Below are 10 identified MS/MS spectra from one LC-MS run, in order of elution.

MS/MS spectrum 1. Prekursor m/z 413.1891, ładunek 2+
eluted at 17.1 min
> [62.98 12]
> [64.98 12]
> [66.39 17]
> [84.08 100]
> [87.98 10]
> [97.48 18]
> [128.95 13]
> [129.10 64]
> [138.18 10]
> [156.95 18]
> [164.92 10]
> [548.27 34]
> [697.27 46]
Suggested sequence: KC[+45.9877]SATNR [0.90]
Modified residues: methylthio (MMTS) blocking on C2 | Observed mass: 824.364 Da | Order not shown by the fragments: S3-R7
Peak annotations: 84.08 (immonium K-NH3), 548.27 (y(5)), 697.27 (y(6))

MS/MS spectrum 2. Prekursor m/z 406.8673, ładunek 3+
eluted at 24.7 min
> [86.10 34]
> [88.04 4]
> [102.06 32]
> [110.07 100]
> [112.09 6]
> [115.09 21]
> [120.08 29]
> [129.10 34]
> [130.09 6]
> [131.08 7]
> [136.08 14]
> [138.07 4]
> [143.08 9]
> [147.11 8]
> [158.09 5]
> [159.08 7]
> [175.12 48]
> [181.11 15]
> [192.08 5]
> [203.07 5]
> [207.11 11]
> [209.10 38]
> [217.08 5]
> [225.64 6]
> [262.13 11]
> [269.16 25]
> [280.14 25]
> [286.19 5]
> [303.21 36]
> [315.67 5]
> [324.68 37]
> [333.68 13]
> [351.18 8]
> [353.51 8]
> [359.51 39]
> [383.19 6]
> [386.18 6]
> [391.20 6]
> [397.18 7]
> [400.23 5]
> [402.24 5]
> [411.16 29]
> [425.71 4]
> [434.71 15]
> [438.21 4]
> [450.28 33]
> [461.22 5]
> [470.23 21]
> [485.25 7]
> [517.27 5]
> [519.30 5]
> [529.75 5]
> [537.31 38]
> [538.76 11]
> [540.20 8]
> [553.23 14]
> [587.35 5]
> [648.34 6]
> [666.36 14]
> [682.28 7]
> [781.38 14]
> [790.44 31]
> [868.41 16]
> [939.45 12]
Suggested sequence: AAHASDESFKR [0.99]
Modified residues: none | Observed mass: 1217.580 Da | Order not shown by the fragments: none
Peak annotations: 88.04 (immonium D), 102.06 (immonium E), 110.07 (immonium H), 112.09 (immonium R-NH3), 115.09 (a(2)), 120.08 (immonium F), 131.08 (internal AS-CO), 143.08 (b(2)), 158.09 (y(1)-NH3), 159.08 (internal AS), 175.12 (y(1)), 181.11 (internal AH-CO), 203.07 (internal SD), 209.10 (internal AH), 217.08 (internal ES), 225.64 (y(3)++), 262.13 (b(3)-H2O), 269.16 (y(4)++), 280.14 (b(3)), 286.19 (y(2)-NH3), 303.21 (y(2)), 324.68 (y(5)-H2O++), 333.68 (y(5)++), 351.18 (b(4)), 359.51 (y(9)+++), 383.19 (y(10)+++), 391.20 (y(6)++), 411.16 (internal HASD), 425.71 (y(7)-H2O++), 434.71 (y(7)++), 438.21 (b(5)), 450.28 (y(3)), 461.22 (y(8)-H2O++), 470.23 (y(8)++), 519.30 (y(4)-H2O), 529.75 (y(9)-H2O++), 537.31 (y(4)), 538.76 (y(9)++), 553.23 (b(6)), 648.34 (y(5)-H2O), 666.36 (y(5)), 682.28 (b(7)), 781.38 (y(6)), 868.41 (y(7)), 939.45 (y(8))

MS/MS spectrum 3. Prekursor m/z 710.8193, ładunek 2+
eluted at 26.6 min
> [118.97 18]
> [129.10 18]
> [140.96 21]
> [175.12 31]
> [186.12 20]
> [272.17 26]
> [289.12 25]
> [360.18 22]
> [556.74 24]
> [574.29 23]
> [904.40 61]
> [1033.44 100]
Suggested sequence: SSNVEDNTSSQPR [0.99]
Modified residues: none | Observed mass: 1419.624 Da | Order not shown by the fragments: S1-N3, D6-T8, S9-Q11
Peak annotations: 175.12 (y(1)), 272.17 (y(2)), 289.12 (b(3)), 574.29 (y(5)), 904.40 (y(8)), 1033.44 (y(9))

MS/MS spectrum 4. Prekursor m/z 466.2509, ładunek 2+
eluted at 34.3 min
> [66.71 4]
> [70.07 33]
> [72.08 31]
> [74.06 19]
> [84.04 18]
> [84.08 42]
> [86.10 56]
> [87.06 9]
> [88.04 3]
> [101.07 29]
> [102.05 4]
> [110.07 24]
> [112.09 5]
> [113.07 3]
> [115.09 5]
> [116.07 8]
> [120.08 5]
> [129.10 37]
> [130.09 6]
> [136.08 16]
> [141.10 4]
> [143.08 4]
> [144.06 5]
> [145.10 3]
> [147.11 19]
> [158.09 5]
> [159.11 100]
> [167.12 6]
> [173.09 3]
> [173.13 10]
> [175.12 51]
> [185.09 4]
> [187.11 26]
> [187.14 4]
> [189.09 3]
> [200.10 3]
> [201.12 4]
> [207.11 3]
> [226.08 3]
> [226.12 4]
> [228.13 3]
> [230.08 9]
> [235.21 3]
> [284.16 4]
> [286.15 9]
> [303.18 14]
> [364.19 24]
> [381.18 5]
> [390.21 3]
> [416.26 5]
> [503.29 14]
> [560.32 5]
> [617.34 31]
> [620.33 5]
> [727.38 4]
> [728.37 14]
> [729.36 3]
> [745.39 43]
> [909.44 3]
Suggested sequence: SVQNSLQR [0.99]
Modified residues: none | Observed mass: 930.487 Da | Order not shown by the fragments: S1-V2
Peak annotations: 72.08 (immonium V), 84.04 (immonium Q-NH3), 86.10 (immonium L/I), 87.06 (immonium N), 101.07 (immonium Q), 112.09 (immonium R-NH3), 158.09 (y(1)-NH3), 159.11 (a(2)), 173.13 (internal SL-CO), 175.12 (y(1)), 187.11 (b(2)), 201.12 (internal SL), 228.13 (internal VQ), 286.15 (y(2)-NH3), 303.18 (y(2)), 364.19 (y(6)-H2O++), 416.26 (y(3)), 503.29 (y(4)), 617.34 (y(5)), 727.38 (y(6)-H2O), 728.37 (y(6)-NH3), 745.39 (y(6))

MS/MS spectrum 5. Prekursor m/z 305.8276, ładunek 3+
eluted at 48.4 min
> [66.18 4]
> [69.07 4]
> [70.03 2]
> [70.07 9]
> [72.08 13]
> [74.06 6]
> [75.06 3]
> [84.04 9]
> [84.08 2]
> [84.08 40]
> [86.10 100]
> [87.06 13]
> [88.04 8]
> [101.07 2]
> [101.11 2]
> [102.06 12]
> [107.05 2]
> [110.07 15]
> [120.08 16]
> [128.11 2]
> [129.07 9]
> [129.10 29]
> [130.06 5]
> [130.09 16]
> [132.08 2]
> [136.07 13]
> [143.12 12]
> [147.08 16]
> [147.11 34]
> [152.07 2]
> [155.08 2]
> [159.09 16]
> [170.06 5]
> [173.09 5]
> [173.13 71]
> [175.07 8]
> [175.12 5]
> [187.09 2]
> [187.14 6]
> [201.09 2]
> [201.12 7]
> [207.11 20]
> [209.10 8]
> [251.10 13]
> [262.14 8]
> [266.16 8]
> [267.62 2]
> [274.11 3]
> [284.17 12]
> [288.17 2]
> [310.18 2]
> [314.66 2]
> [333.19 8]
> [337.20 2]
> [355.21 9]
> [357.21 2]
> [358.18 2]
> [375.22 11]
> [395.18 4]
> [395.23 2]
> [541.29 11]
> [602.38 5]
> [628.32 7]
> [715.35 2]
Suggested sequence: SLSSWAHK [0.99]
Modified residues: none | Observed mass: 914.461 Da | Order not shown by the fragments: S1-L2
Peak annotations: 74.06 (y(1)++), 84.08 (immonium K-NH3), 86.10 (immonium L/I), 101.11 (immonium K), 110.07 (immonium H), 129.10 (y(1)-H2O), 130.09 (y(1)-NH3), 147.08 (internal SS-CO), 147.11 (y(1)), 159.09 (immonium W), 173.13 (a(2)), 175.07 (internal SS), 201.12 (b(2)), 209.10 (internal AH), 266.16 (y(2)-H2O), 284.17 (y(2)), 314.66 (y(5)++), 337.20 (y(3)-H2O), 355.21 (y(3)), 358.18 (y(6)++), 395.18 (internal WAH), 541.29 (y(4)), 628.32 (y(5)), 715.35 (y(6))

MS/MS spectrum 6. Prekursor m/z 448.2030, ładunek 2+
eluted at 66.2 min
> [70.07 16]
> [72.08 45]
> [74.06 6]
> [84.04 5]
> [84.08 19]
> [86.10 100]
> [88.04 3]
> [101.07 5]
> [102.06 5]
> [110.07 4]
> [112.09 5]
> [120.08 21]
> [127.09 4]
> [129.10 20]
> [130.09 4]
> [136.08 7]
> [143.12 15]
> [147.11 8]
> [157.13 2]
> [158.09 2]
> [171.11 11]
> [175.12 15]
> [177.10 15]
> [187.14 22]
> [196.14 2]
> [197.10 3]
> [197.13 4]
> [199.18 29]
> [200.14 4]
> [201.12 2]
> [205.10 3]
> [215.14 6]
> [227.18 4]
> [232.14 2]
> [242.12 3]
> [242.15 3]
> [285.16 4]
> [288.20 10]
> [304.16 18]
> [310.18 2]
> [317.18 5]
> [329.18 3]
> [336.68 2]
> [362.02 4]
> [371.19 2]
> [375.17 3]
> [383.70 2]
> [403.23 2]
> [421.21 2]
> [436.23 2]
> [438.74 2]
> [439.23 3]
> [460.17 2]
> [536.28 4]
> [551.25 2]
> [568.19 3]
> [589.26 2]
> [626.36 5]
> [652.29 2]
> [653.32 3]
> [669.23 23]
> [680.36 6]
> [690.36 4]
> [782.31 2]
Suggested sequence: LITC[+45.9877]DER [0.99]
Modified residues: methylthio (MMTS) blocking on C4 | Observed mass: 894.391 Da | Order not shown by the fragments: C4-D5
Peak annotations: 74.06 (immonium T), 84.04 (immonium E-H2O), 86.10 (immonium L/I), 88.04 (immonium D), 102.06 (immonium E), 112.09 (immonium R-NH3), 158.09 (y(1)-NH3), 175.12 (y(1)), 199.18 (a(2)), 227.18 (b(2)), 304.16 (y(2)), 568.19 (y(4)), 669.23 (y(5)), 782.31 (y(6))

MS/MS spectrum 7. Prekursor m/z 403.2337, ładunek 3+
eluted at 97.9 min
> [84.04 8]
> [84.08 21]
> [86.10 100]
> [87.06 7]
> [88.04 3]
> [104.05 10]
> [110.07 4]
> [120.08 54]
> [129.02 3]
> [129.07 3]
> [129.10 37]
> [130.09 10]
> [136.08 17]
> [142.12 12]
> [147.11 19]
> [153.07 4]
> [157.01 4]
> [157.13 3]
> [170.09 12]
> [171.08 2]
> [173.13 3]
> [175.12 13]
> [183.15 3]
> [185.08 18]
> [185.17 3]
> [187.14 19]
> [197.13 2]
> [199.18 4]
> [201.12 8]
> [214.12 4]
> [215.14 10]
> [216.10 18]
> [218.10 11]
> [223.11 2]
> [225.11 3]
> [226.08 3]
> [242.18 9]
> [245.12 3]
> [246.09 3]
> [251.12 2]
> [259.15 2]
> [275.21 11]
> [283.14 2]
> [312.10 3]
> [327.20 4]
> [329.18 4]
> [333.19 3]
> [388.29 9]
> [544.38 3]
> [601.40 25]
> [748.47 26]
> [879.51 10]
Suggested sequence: LTNMFGGVLKK [0.99]
Modified residues: none | Observed mass: 1206.679 Da | Order not shown by the fragments: L1-T2, G7-V8
Peak annotations: 84.08 (immonium K-NH3), 86.10 (immonium L/I), 87.06 (immonium N), 104.05 (immonium M), 120.08 (immonium F), 129.10 (y(1)-H2O), 130.09 (y(1)-NH3), 147.11 (y(1)), 187.14 (a(2)), 197.13 (b(2)-H2O), 214.12 (internal GGV), 215.14 (b(2)), 216.10 (internal TN), 218.10 (internal NM-CO), 242.18 (internal LK), 246.09 (internal NM), 275.21 (y(2)), 327.20 (internal GGVL), 329.18 (b(3)), 388.29 (y(3)), 544.38 (y(5)), 601.40 (y(6)), 748.47 (y(7)), 879.51 (y(8))

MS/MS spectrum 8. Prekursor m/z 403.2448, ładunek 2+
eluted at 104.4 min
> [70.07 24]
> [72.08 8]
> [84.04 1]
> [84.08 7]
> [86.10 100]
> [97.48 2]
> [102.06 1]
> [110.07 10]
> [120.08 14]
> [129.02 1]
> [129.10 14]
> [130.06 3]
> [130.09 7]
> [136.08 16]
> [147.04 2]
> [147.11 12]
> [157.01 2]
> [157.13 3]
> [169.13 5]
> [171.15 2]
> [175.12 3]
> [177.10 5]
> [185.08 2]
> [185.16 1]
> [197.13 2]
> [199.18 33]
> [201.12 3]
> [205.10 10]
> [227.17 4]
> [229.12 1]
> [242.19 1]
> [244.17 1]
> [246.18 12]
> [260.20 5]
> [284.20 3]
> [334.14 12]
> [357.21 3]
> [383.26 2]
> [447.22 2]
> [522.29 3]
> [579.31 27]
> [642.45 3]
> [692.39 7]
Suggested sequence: LLGFEVK [0.99]
Modified residues: none | Observed mass: 804.475 Da | Order not shown by the fragments: F4-E5
Peak annotations: 72.08 (immonium V), 84.04 (immonium E-H2O), 84.08 (immonium K-NH3), 86.10 (immonium L/I), 102.06 (immonium E), 120.08 (immonium F), 129.10 (y(1)-H2O), 130.09 (y(1)-NH3), 147.11 (y(1)), 177.10 (internal GF-CO), 199.18 (a(2)), 201.12 (internal EV-CO), 205.10 (internal GF), 227.17 (b(2)), 229.12 (internal EV), 246.18 (y(2)), 284.20 (b(3)), 334.14 (internal GFE), 357.21 (y(3)-H2O), 447.22 (internal LGFE), 522.29 (y(4)), 579.31 (y(5)), 692.39 (y(6))

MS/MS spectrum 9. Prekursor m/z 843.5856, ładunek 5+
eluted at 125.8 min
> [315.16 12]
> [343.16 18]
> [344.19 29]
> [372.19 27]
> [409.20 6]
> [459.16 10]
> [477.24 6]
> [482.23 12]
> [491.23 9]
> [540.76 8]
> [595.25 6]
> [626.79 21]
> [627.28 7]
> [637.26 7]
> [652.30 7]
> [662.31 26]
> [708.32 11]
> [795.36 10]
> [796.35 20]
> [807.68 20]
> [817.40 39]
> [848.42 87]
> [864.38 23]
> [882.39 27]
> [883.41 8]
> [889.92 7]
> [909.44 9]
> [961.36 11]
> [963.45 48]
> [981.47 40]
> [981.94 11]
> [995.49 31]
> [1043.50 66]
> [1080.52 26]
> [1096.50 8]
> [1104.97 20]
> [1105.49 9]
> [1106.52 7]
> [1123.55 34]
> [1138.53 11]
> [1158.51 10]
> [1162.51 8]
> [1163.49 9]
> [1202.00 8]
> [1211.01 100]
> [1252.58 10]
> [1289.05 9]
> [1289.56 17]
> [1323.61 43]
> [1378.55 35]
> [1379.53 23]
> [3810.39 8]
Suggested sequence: NDIHDLSSVVGDAVSQGVPDMDGQTTDSSKDPEPNSEDKK [0.90]
Modified residues: none | Observed mass: 4212.892 Da | Order not shown by the fragments: N1-I3, H4-D5, G11-D12, V14-Q16, G17-V18, M21-D22, G23-K30, P32-E33, P34-K40
Peak annotations: 315.16 (a(3)), 343.16 (b(3)), 372.19 (internal VSQG), 409.20 (y(7)++), 459.16 (internal PDMD), 482.23 (b(9)-H2O++), 491.23 (b(9)++), 540.76 (b(10)++), 595.25 (b(5)), 626.79 (b(12)++), 662.31 (b(13)++), 708.32 (b(6)), 795.36 (b(7)), 807.68 (y(22)+++), 817.40 (y(7)), 864.38 (b(8)-H2O), 882.39 (b(8)), 963.45 (b(9)-H2O), 981.47 (b(9)), 981.94 (y(18)++), 1043.50 (y(9)), 1080.52 (b(10)), 1104.97 (y(20)++), 1158.51 (y(10)), 1162.51 (y(21)++), 1202.00 (y(22)-H2O++), 1211.01 (y(22)++), 1252.58 (b(12)), 1289.05 (y(24)++), 1323.61 (b(13))

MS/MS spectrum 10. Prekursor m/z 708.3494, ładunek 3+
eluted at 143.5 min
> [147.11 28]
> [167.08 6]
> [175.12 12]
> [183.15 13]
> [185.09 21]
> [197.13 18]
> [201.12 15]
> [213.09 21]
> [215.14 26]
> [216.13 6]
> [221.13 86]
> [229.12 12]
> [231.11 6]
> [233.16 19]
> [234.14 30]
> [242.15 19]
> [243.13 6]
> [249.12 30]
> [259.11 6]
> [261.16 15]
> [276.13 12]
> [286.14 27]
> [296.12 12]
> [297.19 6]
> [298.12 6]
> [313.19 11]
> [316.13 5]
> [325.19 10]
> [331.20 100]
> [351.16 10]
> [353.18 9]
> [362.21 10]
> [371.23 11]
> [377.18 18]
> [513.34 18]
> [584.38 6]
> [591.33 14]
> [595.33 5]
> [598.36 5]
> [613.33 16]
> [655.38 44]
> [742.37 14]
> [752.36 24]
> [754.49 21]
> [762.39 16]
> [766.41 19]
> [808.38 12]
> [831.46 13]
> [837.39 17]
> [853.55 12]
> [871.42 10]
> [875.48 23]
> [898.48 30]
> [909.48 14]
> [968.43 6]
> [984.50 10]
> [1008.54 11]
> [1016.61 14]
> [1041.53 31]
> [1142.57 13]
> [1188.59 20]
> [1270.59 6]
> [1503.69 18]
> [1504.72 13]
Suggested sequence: FLTFVEDEPDFQGGPIPSK [0.90]
Modified residues: none | Observed mass: 2122.026 Da | Order not shown by the fragments: F1-L2, F4-Q12, G14-I16
Peak annotations: 147.11 (y(1)), 216.13 (y(2)-H2O), 233.16 (a(2)), 234.14 (y(2)), 261.16 (b(2)), 313.19 (y(3)-H2O), 325.19 (internal GGPI), 331.20 (y(3)), 362.21 (b(3)), 598.36 (y(6)), 655.38 (y(7)), 766.41 (y(8)-NH3)

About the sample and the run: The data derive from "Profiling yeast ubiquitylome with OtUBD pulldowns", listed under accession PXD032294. The sample is from Saccharomyces cerevisiae. Conditions of this sample: material: whole cell lysate, affinity pulldown eluate; medium: YPD; time: mid-exponential phase. The digestion used trypsin. Run on Q Exactive.